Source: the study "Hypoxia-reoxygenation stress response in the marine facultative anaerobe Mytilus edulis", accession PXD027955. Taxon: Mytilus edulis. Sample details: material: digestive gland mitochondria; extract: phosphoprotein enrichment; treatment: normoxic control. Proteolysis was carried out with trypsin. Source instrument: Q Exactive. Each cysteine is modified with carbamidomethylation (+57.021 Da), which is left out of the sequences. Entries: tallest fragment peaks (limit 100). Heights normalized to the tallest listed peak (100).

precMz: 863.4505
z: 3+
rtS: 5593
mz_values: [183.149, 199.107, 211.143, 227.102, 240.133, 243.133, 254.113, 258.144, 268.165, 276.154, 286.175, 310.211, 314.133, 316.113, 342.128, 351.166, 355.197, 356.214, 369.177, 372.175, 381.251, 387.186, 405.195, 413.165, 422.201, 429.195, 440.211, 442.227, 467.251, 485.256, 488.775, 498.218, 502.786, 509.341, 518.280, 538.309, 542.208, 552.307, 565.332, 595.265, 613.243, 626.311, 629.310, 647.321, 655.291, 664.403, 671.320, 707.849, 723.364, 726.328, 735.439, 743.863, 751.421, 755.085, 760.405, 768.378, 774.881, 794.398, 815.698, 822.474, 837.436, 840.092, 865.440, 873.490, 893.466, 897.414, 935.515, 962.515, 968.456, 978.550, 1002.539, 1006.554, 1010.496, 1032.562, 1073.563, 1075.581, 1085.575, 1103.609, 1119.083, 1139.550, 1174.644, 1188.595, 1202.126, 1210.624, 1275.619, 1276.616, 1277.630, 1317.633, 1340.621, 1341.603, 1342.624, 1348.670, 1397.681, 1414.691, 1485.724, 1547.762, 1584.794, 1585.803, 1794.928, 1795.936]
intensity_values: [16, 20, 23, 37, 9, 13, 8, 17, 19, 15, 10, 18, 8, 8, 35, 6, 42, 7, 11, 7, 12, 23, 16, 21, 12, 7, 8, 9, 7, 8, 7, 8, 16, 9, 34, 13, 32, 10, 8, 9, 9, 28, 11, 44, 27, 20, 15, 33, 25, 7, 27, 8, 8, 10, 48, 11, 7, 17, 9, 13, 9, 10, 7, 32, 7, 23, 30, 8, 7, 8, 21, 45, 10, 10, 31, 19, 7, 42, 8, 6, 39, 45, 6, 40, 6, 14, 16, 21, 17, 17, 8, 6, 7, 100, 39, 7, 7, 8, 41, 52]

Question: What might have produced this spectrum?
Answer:
- APPSSPEKPLVAPEDAEIIEIEEK	99%

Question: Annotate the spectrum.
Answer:
int. PL-CO	183.149
int. PE-CO	199.107
int. PL	211.143
int. PE	227.102
int. EI	243.133
y2-H2O	258.144
int. VAP	268.165
y2	276.154
int. PLV	310.211
int. SPE	314.133
int. EDA	316.113
int. PED	342.128
int. PEK	355.197
int. EII	356.214
int. PPSS	369.177
int. EIE	372.175
int. PLVA	381.251
y3-H2O	387.186
y3	405.195
int. APED	413.165
b5-H2O	422.201
int. DAEI	429.195
b5	440.211
int. SPEK	442.227
int. EIIE	485.256
int. PSSPE	498.218
y4	518.280
int. PEDAE	542.208
b11²⁺	552.307
int. PEKPL	565.332
int. PPSSPE	595.265
int. PSSPEK	626.311
y5-H2O	629.310
y5	647.321
int. PEDAEI	655.291
int. PEKPLV	664.403
y12²⁺	707.849
y6	760.405
b8	794.398
y7	873.490
y8	1002.539
y9	1073.563
b11	1103.609
b12	1174.644
y10	1188.595
y22²⁺	1210.624
y11	1317.633
y12	1414.691
y13	1485.724
y14	1584.794
y14 13C	1585.803
y16	1794.928
y16 13C	1795.936

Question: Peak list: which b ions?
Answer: b5, b8, b11 and b12.